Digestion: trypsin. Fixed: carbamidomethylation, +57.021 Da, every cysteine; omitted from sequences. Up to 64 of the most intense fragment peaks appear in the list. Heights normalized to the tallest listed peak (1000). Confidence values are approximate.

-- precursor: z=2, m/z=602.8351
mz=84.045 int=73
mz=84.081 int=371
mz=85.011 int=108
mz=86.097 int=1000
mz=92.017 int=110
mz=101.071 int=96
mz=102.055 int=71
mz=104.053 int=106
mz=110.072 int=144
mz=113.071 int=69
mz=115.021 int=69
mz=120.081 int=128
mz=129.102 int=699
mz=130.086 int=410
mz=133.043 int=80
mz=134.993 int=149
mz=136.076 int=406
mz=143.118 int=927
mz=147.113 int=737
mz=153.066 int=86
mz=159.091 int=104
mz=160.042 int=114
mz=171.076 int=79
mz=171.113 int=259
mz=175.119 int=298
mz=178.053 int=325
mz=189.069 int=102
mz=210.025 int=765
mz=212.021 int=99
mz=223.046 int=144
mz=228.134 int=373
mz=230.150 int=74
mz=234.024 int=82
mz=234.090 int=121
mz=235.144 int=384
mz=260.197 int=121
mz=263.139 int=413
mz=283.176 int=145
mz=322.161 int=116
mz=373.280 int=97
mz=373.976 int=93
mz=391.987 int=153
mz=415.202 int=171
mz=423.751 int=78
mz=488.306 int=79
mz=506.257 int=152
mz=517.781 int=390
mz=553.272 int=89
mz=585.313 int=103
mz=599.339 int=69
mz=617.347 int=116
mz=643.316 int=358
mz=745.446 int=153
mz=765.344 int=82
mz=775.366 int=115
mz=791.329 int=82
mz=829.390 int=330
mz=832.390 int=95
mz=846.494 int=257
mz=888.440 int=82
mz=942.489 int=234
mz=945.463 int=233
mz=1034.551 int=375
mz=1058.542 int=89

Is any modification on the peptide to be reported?
None.

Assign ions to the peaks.
147.113 y1 +K; 260.197 y2 +I; 373.280 y3 +L; 488.306 y4 +D; 617.347 y5 +E; 745.446 y6 +K; 846.494 y7 +T; 423.751 y7^2+; 1034.551 y9 +GM; 517.781 y9^2+; 171.113 b2 +GI; 228.134 b3 +G; 832.390 b8; 945.463 b9 +L; 1058.542 b10 +I; 129.102 y1-H2O; 130.086 y1-NH3; 599.339 y5-H2O; 143.118 a2; 189.069 int(GM); 230.150 int(TK); 84.045 imm. E-H2O; 84.081 imm. K-NH3; 86.097 imm. L/I; 102.055 imm. E; 104.053 imm. M

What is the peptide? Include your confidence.
GIGMTKEDLIK - 0.99